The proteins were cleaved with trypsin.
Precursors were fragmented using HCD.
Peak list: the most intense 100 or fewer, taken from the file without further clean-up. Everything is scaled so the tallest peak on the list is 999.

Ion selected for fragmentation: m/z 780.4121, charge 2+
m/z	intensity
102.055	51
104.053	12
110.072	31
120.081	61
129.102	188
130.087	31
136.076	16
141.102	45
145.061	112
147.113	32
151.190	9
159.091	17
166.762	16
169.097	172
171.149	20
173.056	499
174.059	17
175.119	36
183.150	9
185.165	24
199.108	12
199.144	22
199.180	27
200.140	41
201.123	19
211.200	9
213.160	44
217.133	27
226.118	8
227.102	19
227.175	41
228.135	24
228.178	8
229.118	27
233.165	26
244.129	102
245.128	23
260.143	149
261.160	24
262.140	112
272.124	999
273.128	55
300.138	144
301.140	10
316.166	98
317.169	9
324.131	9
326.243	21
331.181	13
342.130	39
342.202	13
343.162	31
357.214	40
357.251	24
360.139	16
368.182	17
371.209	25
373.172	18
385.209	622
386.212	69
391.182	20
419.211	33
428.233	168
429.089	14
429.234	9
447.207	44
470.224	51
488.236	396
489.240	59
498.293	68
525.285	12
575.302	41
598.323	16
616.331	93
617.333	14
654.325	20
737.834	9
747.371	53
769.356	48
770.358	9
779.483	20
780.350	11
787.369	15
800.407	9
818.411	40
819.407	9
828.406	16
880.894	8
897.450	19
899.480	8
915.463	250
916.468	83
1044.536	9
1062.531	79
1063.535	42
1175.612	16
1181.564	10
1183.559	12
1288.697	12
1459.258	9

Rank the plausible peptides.
(+43.01)-EVLLFPAMKPEDK (confidence 0.99)

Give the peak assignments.
y1 at 147.113 | y2 at 262.140 | y3 at 391.182 | y4 at 488.236 | y5 at 616.331 | y6 at 747.371 | y7 at 818.411 | y8 at 915.463 | y9 at 1062.531 | y10 at 1175.612 | y11 at 1288.697 | b1 at 173.056 | b2 at 272.124 | b3 at 385.209 | b4 at 498.293 | y1-H2O at 129.102 | y1-NH3 at 130.087 | y3-H2O at 373.172 | y4-H2O at 470.224 | y5-H2O at 598.323 | y8-H2O at 897.450 | a1 at 145.061 | a2 at 244.129 | a3 at 357.214 | int PA-CO at 141.102 | int PA at 169.097 | int VL-CO at 185.165 | int PE-CO at 199.108 | int LL-CO at 199.180 | int VL at 213.160 | int FP-CO at 217.133 | int PE at 227.102 | int LL at 227.175 | int LF-CO at 233.165 | int FP at 245.128 | int MK at 260.143 | int LF at 261.160 | int PAM at 300.138 | int FPA at 316.166 | int VLL at 326.243 | int AMK at 331.181 | int PED at 342.130 | int PAMK at 428.233 | int FPAM at 447.207 | int PAMKP at 525.285 | int PAMKPE at 654.325 | Imm-E at 102.055 | Imm-M at 104.053 | Imm-F at 120.081 | b1 iso1 at 174.059 | int LL iso1 at 228.178 | b2 iso1 at 273.128 | int PAM iso1 at 301.140 | int FPA iso1 at 317.169 | b3 iso1 at 386.212 | int PAMK iso1 at 429.234 | y4 iso1 at 489.240 | y5 iso1 at 617.333 | y7 iso1 at 819.407 | y8 iso1 at 916.468 | y9 iso1 at 1063.535

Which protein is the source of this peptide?
Lysine--tRNA ligase (KARS1, Q15046), residues 566 to 578.

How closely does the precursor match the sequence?
A theoretical m/z of 780.4105 puts the error at +2.0 ppm.

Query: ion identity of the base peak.
m/z 272.124 = b2; the first 2 residues (EV), charge 1+.

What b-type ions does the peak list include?
b1, b2, b3 and b4.